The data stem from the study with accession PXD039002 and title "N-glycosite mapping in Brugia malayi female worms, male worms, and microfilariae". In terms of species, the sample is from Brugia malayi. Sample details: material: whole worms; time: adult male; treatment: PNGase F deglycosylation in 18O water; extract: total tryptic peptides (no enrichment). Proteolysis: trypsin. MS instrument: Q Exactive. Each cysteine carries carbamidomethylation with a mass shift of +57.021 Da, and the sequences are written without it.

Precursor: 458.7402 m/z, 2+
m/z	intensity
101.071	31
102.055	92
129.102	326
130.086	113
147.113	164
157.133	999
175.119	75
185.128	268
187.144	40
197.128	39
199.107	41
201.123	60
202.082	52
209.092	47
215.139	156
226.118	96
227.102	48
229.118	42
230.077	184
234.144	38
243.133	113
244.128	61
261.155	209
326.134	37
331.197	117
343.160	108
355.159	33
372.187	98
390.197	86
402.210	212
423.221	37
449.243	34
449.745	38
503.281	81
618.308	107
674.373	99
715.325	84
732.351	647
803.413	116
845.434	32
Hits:
1. ALNDLENK	99%
Modifications: none
Chemical formula: C38H65N11O15
Error: -0.3 ppm
Cleavages seen: 7 of 7
Fragment assignments: 102.055 [imm. E]; 129.102 [y1-H2O]; 130.086 [y1-NH3]; 147.113 [y1]; 157.133 [a2]; 185.128 [b2]; 201.123 [internal DL-CO]; 202.082 [internal ND-CO]; 215.139 [internal LE-CO]; 229.118 [internal DL]; 230.077 [internal ND]; 243.133 [internal LE]; 244.128 [y2-NH3]; 261.155 [y2]; 343.160 [internal LND]; 372.187 [y3-H2O]; 390.197 [y3]; 423.221 [y7++]; 503.281 [y4]; 618.308 [y5]; 715.325 [y6-NH3]; 732.351 [y6]; 845.434 [y7]